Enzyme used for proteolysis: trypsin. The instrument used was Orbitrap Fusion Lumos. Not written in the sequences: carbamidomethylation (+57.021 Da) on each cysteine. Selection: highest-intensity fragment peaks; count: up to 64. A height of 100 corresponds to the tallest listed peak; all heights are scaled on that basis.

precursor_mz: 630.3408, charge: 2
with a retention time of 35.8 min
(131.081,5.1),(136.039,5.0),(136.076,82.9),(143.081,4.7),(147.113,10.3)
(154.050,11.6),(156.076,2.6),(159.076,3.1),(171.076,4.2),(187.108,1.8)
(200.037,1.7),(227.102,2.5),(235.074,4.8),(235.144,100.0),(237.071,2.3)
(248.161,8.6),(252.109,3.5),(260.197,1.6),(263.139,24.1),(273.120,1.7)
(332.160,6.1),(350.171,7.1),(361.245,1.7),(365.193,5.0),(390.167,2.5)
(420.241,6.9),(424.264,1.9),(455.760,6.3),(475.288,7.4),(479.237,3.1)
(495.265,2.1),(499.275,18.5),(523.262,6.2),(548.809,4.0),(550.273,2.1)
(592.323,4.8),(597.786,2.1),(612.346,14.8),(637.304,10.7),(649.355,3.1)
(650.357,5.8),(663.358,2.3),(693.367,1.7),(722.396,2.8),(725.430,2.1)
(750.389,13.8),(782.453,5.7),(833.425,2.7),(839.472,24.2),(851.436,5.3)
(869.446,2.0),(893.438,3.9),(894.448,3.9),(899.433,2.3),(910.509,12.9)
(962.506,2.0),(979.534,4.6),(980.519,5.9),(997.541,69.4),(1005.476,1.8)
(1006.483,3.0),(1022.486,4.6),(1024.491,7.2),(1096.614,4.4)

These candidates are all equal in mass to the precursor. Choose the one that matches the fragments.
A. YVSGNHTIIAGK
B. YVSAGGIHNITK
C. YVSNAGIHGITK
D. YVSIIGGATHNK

Answer: B
For the b and y ions, the match counts are 9 for A, 18 for B, 13 for C and 9 for D.

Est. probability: 0.99
Labelled peaks: [(131.081, "int(SA-CO)"), (136.076, "immonium Y"), (147.113, "y1"), (159.076, "int(SA)"), (187.108, "int(VS)"), (235.144, "a2"), (248.161, "y2"), (252.109, "int(HN)"), (263.139, "b2"), (273.120, "int(SAGG)"), (332.160, "b3-H2O"), (350.171, "b3"), (361.245, "y3"), (365.193, "int(IHN)"), (420.241, "y8++"), (455.760, "y9++"), (475.288, "y4"), (499.275, "y10++"), (548.809, "y11++"), (612.346, "y5"), (725.430, "y6"), (782.453, "y7"), (839.472, "y8"), (899.433, "b9"), (910.509, "y9"), (979.534, "y10-H2O"), (980.519, "y10-NH3"), (997.541, "y10"), (1096.614, "y11")]